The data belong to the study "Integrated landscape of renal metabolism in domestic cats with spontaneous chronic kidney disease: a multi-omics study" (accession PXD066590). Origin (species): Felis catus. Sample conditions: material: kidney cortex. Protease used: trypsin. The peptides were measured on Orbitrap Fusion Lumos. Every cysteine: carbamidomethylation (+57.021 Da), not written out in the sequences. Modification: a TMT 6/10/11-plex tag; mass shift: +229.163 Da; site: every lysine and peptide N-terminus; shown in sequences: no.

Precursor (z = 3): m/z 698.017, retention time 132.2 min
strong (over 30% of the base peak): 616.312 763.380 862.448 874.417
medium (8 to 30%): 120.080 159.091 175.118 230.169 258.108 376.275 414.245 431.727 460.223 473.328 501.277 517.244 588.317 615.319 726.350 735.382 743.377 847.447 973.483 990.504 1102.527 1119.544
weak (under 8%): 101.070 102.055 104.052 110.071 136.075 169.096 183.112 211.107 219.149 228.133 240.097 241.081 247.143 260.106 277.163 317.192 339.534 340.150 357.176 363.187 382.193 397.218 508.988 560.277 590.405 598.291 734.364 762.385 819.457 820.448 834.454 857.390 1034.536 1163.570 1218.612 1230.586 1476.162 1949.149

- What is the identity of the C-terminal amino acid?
  That is arginine (R).

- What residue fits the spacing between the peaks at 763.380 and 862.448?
  The step is 99.068; valine (V) has residue mass 99.068 and matches it.

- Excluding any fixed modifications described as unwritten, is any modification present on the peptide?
  No, there is none to report.

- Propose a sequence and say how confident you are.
  DDGVFVQEVMQNSPAAR
Chance of being right: 0.99
Also possible: none

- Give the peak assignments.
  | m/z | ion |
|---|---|
| 175.12 | y1 |
| 317.19 | y3 |
| 414.25 | y4 |
| 501.28 | y5 |
| 615.32 | y6 |
| 743.38 | y7 |
| 874.42 | y8 |
| 973.48 | y9 |
| 1102.53 | y10 |
| 1230.59 | y11 |
| 460.22 | b2 |
| 517.24 | b3 |
| 616.31 | b4 |
| 763.38 | b5 |
| 862.45 | b6 |
| 990.50 | b7 |
| 1119.54 | b8 |
| 1218.61 | b9 |
| 397.22 | y4-NH3 |
| 726.35 | y7-NH3 |
| 363.19 | y7-H2O++ |
| 857.39 | y8-NH3 |
| 588.32 | a4 |
| 735.38 | a5 |
| 834.45 | a6 |
| 169.10 | internal PA |
| 219.15 | internal VF-CO |
| 228.13 | internal VQ |
| 240.10 | internal QE-H2O |
| 247.14 | internal VF |
| 258.11 | internal QE |
| 260.11 | internal MQ |
| 357.18 | internal VQE |
| 101.07 | immonium Q |
| 102.06 | immonium E |
| 104.05 | immonium M |
| 120.08 | immonium F |
| 230.17 | tag ion |

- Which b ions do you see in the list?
  b2, b3, b4, b5, b6, b7, b8 and b9.

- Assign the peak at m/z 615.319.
  The peak at m/z 615.319 is y6: the last 6 residues (NSPAAR), charge 1+.

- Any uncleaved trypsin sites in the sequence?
  No, none.

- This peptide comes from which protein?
  PDZ domain-containing protein (AHNAK, A0ABI8ARC1), residues 30 to 46.